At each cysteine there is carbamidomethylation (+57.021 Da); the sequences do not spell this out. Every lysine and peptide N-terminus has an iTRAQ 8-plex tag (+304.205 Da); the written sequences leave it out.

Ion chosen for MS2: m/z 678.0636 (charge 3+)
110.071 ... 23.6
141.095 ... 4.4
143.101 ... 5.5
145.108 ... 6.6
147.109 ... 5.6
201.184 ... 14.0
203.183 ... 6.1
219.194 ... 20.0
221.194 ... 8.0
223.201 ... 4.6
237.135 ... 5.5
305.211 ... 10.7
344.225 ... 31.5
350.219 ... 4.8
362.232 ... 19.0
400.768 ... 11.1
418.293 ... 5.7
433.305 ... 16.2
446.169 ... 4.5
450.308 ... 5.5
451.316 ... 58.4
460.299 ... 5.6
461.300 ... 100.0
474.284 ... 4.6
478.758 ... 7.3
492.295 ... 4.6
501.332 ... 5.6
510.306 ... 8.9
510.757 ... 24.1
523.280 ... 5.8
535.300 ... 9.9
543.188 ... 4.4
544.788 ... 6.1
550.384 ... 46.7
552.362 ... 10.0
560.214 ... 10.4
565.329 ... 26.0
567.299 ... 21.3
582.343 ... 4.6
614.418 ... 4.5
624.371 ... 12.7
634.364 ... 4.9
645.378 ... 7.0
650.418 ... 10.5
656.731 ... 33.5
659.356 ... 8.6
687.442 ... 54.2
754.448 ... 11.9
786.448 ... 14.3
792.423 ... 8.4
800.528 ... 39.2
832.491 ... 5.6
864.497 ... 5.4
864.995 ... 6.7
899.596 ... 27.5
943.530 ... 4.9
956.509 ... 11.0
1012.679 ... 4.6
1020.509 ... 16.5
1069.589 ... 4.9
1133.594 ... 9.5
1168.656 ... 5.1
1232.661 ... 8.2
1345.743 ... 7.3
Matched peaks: 451.32 is y1, 550.38 is y2, 687.44 is y3, 344.23 is y3^2+, 800.53 is y4, 400.77 is y4^2+, 899.60 is y5, 450.31 is y5^2+, 1012.68 is y6, 786.45 is y11^2+, 362.23 is b1, 461.30 is b2, 645.38 is b4, 792.42 is b5, 1020.51 is b7, 1133.59 is b8, 1232.66 is b9, 1345.74 is b10, 754.45 is y11-CH4SO^2+, 956.51 is b7-CH4SO, 1069.59 is b8-CH4SO, 1168.66 is b9-CH4SO, 433.31 is a2, 656.73 is p-CH4SO^3+, 237.14 is HV internal, 350.22 is VLH internal, 446.17 is PSM[Oxidation]N internal, 560.21 is PSM[Oxidation]NN internal, 110.07 is imm H, 305.21 is intact tag
Candidates, best first:
- GVPSM[Oxidation]NNIVLHVK - very high
Calculated monoisotopic mass: 2031.1760 Da
Precursor mass error: -3.5 ppm
Matched intensity: 68%
From protein: C2 domain-containing protein (PTTT1_LOCUS33088, A0A8J9X5Q9)
Position in protein: 66-78
Organism: Phaeodactylum tricornutum
Neutral mass: 2031.169 Da
Order taken from the database: P3-S4

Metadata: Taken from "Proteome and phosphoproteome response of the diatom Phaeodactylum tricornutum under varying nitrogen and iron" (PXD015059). organism=Phaeodactylum tricornutum. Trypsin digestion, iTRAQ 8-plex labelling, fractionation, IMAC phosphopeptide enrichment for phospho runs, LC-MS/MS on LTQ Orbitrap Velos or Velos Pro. The sample: material: cells. The protease used was trypsin. What were the spectra measured on? LTQ Orbitrap Velos.